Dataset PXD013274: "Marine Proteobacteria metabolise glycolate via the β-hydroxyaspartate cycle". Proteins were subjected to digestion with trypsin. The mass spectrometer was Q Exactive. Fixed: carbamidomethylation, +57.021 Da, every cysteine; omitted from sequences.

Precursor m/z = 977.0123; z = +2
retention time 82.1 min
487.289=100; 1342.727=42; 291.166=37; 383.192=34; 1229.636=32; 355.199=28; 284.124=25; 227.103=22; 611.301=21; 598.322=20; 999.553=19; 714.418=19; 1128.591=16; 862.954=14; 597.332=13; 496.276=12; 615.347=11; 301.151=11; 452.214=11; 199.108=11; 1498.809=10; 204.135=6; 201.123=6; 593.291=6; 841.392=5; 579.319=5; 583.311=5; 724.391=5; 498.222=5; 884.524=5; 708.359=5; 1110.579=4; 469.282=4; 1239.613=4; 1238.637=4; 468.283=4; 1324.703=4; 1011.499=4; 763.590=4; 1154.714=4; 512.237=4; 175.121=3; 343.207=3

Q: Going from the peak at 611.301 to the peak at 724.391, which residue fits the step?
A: Here the gap is 113.090, a match for leucine or isoleucine (L/I) with its residue mass of 113.084.

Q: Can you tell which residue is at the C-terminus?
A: It is lysine (K).

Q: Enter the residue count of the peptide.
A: The peptide has 19 residues.

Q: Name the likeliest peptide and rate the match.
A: DLPEGVLTEDAVVQPVSGK
How sure: confident

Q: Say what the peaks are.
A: 199.108 (internal-PE-CO) | 201.123 (a_2+) | 204.135 (y_2+) | 227.103 (internal-PE) | 284.124 (internal-PEG) | 291.166 (y_3+) | 383.192 (internal-PEGV) | 469.282 (y_5-H2O+) | 487.289 (y_5+) | 496.276 (internal-PEGVL) | 512.237 (b_5+) | 583.311 (a_6+) | 593.291 (b_6-H2O+) | 597.332 (y_6-H2O+) | 598.322 (y_6-NH3+) | 611.301 (b_6+) | 615.347 (y_6+) | 714.418 (y_7+) | 724.391 (b_7+) | 862.954 (y_17++) | 884.524 (y_9+) | 999.553 (y_10+) | 1110.579 (y_11-H2O+) | 1128.591 (y_11+) | 1229.636 (y_12+) | 1239.613 (b_12+) | 1324.703 (y_13-H2O+) | 1342.727 (y_13+) | 1498.809 (y_15+)

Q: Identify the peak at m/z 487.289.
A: That peak, m/z 487.289, is y_5+: the last 5 residues (PVSGK), charge 1+.

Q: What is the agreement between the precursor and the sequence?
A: The mass error is -0.1 ppm, as the calculated m/z is 977.0124.

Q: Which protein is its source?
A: Extracellular solute-binding protein, family 5 (Pden_1807, A1B310), residues 439 to 457.

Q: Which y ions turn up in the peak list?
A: y2, y3, y5, y6, y7, y9, y10, y11, y12, y13, y15 and y17.